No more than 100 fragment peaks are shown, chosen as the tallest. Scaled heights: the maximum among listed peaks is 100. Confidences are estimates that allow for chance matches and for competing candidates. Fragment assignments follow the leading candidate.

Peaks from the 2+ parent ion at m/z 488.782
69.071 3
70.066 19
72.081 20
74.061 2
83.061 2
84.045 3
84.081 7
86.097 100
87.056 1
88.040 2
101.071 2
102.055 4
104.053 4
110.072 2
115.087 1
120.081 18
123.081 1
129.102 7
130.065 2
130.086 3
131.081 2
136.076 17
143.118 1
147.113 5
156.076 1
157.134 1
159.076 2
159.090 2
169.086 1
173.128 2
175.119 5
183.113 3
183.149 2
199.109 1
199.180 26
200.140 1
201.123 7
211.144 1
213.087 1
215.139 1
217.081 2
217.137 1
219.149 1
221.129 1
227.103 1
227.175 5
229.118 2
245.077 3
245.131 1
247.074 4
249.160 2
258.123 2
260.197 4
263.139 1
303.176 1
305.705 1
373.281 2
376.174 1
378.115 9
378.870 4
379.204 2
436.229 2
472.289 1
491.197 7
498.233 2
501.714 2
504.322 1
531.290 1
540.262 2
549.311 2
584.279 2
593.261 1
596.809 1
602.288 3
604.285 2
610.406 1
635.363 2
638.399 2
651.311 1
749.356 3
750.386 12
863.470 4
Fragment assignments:
- y(1)+, 147.113
- y(2)+, 260.197
- y(3)+, 373.281
- y(4)+, 504.322
- y(5)+, 635.363
- y(6)+, 750.386
- y(7)+, 863.470
- b(2)+, 227.175
- b(5)+, 604.285
- y(1)-H2O+, 129.102
- y(1)-NH3+, 130.086
- a(2)+, 199.180
- internal ID-CO, 201.123
- internal ML-CO, 217.137
- internal ID, 229.118
- internal ML, 245.131
- internal DM, 247.074
- internal MML, 376.174
- internal DMM, 378.115
- internal IDMM, 491.197
- immonium K-NH3, 84.081
- immonium L/I, 86.097
- immonium D, 88.040
- immonium M, 104.053
Peptide matches: {"IIDMMLIK": 0.99}
Molecular formula: C44H81N9O11S2 | Theoretical neutral mass: 975.5497 Da | Matched intensity: 55% | Bond coverage: 7 of 7 | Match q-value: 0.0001 | From protein: non-specific serine/threonine protein kinase (GL50803_0095593, A8B353) | Position in protein: 252-259 | Taxon: Giardia intestinalis | Precursor neutral mass: 975.549 Da | Stretches of unproven order: none

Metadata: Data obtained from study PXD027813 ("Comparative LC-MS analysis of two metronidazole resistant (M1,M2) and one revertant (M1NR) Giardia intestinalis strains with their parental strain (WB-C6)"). Species of origin: Giardia lamblia ATCC 50803. The sample: material: trophozoite cells; medium: TYI-S-33; strain: WB-C6; genotype: parental, metronidazole sensitive. The protein sample was treated with trypsin for digestion. Instrument and fragmentation method: Q Exactive Plus, HCD.